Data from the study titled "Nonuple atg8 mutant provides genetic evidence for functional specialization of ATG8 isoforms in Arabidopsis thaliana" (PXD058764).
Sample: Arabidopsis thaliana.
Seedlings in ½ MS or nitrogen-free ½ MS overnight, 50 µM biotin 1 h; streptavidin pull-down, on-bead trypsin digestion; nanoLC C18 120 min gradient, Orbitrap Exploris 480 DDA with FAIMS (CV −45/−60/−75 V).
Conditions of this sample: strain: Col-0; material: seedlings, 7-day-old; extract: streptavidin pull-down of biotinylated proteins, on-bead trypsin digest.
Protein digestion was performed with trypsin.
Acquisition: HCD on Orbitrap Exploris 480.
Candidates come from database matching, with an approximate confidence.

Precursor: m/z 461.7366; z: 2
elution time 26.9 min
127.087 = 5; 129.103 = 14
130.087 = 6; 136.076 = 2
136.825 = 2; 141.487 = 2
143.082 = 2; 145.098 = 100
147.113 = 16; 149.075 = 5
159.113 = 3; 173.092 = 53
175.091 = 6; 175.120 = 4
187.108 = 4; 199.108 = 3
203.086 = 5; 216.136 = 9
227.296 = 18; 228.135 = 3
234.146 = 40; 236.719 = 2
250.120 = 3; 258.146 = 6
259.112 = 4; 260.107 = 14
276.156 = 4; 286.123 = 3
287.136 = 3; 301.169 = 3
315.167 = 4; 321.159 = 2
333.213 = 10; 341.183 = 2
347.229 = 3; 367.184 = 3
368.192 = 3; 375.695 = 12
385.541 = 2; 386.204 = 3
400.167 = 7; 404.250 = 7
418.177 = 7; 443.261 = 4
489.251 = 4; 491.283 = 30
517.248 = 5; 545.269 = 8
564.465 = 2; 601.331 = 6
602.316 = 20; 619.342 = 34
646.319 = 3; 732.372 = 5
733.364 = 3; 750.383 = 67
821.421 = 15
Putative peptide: TAMQSAVSK [near certain]
Error: -0.3 ppm | Matched intensity: 83% | Precursor neutral mass: 921.459 Da | Termini: one end was not made by the enzyme
Interpreted peaks: {"y1-H2O": 129.103, "y1-NH3": 130.087, "a2": 145.098, "y1": 147.113, "int VS-CO": 159.113, "b2": 173.092, "int AM-CO": 175.091, "int VS": 187.108, "int AM": 203.086, "y2-H2O": 216.136, "y2": 234.146, "int SAV": 258.146, "int MQ": 260.107, "b3-H2O": 286.123, "int QSA": 287.136, "y6-H2O++": 301.169, "y3": 333.213, "y7-NH3++": 367.184, "y7++": 375.695, "int QSAV": 386.204, "y4": 404.250, "int AMQS": 418.177, "y5": 491.283, "y6-H2O": 601.331, "y6-NH3": 602.316, "y6": 619.342, "y7-H2O": 732.372, "y7-NH3": 733.364, "y7": 750.383, "y8": 821.421}